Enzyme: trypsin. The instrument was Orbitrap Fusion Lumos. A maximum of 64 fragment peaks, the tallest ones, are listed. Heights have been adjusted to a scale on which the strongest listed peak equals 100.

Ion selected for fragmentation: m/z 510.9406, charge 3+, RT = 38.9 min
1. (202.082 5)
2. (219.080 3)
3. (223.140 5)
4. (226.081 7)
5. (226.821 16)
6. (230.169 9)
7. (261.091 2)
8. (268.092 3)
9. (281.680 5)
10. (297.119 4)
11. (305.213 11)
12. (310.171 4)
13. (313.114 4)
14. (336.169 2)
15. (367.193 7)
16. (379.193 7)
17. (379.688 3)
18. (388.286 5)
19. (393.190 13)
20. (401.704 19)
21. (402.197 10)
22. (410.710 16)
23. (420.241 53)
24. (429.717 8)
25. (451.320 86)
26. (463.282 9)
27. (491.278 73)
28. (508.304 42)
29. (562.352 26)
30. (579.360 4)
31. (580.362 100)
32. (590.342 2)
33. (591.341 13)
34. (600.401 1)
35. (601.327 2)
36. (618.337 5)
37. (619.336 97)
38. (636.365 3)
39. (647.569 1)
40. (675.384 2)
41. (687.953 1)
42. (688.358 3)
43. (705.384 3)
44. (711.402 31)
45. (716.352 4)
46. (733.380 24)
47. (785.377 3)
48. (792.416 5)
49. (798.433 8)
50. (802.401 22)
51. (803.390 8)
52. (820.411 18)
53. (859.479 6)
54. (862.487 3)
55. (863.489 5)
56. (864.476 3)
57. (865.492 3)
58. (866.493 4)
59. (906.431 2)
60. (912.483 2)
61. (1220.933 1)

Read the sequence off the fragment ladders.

The 3+ precursor at m/z 510.9406 corresponds to a neutral mass of 1529.800 Da.

y ladder, starting at 19.018 for water plus a proton, read from the C-terminus:
y1 451.320: +432.302 = K(+304.21)
y2 580.362: +129.042 = E
y3 711.402: +131.040 = M
y4 798.433: +87.031 = S
y5 912.483: +114.050 = N
MH+ - last y ion: 618.32 = a gap, not read here

With a proton (1.007) as the starting point, the b ladder from the N-terminus reads:
b1 420.241: +419.234 = D with the terminal +304.21
b2 491.278: +71.037 = A
b3 619.336: +128.058 = Q
b4 733.380: +114.044 = N
b5 820.411: +87.031 = S
The gap from the last b ion to the whole peptide (MH+, less water) is 692.39, which corresponds to a gap, not read here

Assigned peptide (tmtpro)-DAQNSMEK(tmtpro), theoretical mass 1529.800 Da.

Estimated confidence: 99%
Explained peaks:
- 580.362: y2
- 619.336: b3
- 451.320: y1
- 491.278: b2
- 420.241: b1
- 711.402: y3
- 562.352: y2-18
- 733.380: b4
- 802.401: b5-18
- 820.411: b5
- 591.341: a3
- 305.213: tag ion
- 463.282: a2
- 803.390: b5-17
- 798.433: y4
- 281.680: y2-18(2+)
- 792.416: a5
- 202.082: int NS
- 716.352: b4-17
- 705.384: a4
- 219.080: int SM
- 261.091: int ME
- 912.483: y5
- 601.327: b3-18